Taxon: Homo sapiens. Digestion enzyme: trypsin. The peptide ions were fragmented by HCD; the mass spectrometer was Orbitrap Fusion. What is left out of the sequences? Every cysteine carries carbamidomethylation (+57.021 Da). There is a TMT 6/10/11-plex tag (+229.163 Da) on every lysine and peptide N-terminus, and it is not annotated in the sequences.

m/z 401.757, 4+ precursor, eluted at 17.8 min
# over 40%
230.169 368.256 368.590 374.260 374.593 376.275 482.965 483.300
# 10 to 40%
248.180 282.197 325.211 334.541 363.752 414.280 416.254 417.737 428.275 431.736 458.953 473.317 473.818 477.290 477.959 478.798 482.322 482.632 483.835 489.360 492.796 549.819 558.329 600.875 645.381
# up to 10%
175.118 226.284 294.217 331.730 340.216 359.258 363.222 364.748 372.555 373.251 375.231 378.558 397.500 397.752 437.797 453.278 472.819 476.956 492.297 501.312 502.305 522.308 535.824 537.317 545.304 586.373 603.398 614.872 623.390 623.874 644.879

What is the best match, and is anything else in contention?
KREENLK [0.90]

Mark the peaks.
230.169 [whole tag]; 294.217 [b1++]; 334.541 [b4+++]; 363.752 [b2-NH3++]; 372.555 [b5+++]; 376.275 [y1]; 397.500 [precursor-NH3++++]; 397.752 [precursor-NH3++++ iso1]; 428.275 [b3-NH3++]; 489.360 [y2]; 492.297 [b4-H2O++]; 492.796 [b4-NH3++]; 501.312 [b4++]; 549.819 [b5-NH3++]; 558.329 [b5++]; 586.373 [y3-NH3]; 603.398 [y3]; 614.872 [b6++]

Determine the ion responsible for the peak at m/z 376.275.
m/z 376.275 is y1: the last residue (K), charge 1+.

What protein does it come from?
Cytoplasmic dynein 1 heavy chain 1 (DYNC1H1, Q14204), residues 441 to 447.

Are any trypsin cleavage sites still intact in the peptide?
2 altogether: after K1 and R2.

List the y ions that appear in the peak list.
y1, y2 and y3.